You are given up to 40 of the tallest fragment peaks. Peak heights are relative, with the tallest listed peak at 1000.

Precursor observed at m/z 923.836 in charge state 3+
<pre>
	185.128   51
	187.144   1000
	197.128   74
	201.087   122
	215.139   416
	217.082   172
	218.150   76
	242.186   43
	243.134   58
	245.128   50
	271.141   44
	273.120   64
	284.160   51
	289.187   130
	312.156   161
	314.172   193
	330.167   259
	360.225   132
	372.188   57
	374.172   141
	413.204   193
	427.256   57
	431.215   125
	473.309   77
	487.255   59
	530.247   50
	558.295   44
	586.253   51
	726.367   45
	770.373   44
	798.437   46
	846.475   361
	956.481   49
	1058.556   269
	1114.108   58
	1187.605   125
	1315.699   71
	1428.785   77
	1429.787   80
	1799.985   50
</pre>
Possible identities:
1. TLDTIAELLTGNVLKEPDPFELAAAK, secure
Modified residues: none | Calculated monoisotopic mass: 2768.4848 Da | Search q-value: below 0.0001 | Organism: Chlorobaculum tepidum | Neutral mass: 2768.486 Da | Residues the ladder does not order: T1-L2, I5-V13, P17-D18, P19-E21, A25-K26
Fragment assignments:
- 187.144: a2
- 215.139: b2
- 846.475: y8
- 1058.556: y10
- 330.167: b3
- 413.204: b4-H2O
- 314.172: IAE internal
- 217.082: DT internal
- 312.156: b3-H2O
- 374.172: PFE internal
- 360.225: y4
- 289.187: y3
- 431.215: b4
- 1187.605: y11
- 201.087: AE internal
- 1429.787: y13 isotope
- 1428.785: y13
- 473.309: y5
- 218.150: y2
- 197.128: b2-H2O
- 1315.699: y12
- 273.120: TGN internal
- 487.255: PFEL internal
- 243.134: EL internal
- 427.256: IAEL internal
- 372.188: TGNV internal
- 185.128: IA internal
- 586.253: PDPFE internal
- 245.128: PF internal
- 726.367: b7-H2O
- 558.295: PFELA internal
- 271.141: GNV internal
- 242.186: LK internal

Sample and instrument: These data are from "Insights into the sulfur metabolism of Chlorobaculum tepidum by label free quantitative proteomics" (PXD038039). The sample was obtained from Chlorobaculum tepidum TLS. Sample details: material: whole cell lysate; time: 20 hours post incubation. Proteolytic enzyme: trypsin. The fragments were produced by HCD.